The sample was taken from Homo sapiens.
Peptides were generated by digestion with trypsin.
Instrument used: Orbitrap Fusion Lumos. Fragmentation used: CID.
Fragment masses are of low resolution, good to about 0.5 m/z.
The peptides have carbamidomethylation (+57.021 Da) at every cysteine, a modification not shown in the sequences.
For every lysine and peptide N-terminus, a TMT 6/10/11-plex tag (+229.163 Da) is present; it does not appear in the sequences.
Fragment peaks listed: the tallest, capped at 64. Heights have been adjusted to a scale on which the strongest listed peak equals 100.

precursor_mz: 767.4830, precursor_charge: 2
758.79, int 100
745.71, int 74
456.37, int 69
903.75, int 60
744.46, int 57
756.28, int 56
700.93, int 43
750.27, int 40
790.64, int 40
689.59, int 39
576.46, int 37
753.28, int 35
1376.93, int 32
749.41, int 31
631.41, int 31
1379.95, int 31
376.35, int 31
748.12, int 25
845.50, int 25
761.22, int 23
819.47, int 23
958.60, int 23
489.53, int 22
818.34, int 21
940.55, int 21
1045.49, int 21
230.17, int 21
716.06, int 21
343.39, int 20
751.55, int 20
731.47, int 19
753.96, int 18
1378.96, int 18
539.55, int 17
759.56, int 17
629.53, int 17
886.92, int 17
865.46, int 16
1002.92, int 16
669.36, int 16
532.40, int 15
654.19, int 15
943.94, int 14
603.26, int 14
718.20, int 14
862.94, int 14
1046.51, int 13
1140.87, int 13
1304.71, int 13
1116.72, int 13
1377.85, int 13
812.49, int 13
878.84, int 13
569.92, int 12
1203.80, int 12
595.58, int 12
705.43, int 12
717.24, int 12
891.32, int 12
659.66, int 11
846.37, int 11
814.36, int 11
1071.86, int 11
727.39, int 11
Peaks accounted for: 758.79 prec-18^2+; 903.75 y6; 744.46 b5; 790.64 y5; 689.59 y4; 576.46 y3; 631.41 b4; 376.35 y1; 845.50 b6; 958.60 b7; 489.53 y2; 940.55 b7-18; 1045.49 b8; 1002.92 y7; 532.40 b3; 1046.51 b8 isotope; 1140.87 b9-18; 1116.72 y8; 1203.80 y9; 846.37 b6 isotope; 727.39 b5-17
Possible sequences:
1) TSNVLTLSLK, 99%
Modified residues: only the fixed ones
Precursor mass error: -1.9 ppm
Cleavages seen: 9 of 9
Organism: Homo sapiens
Observed mass: 1532.951 Da
Stretches of unproven order: none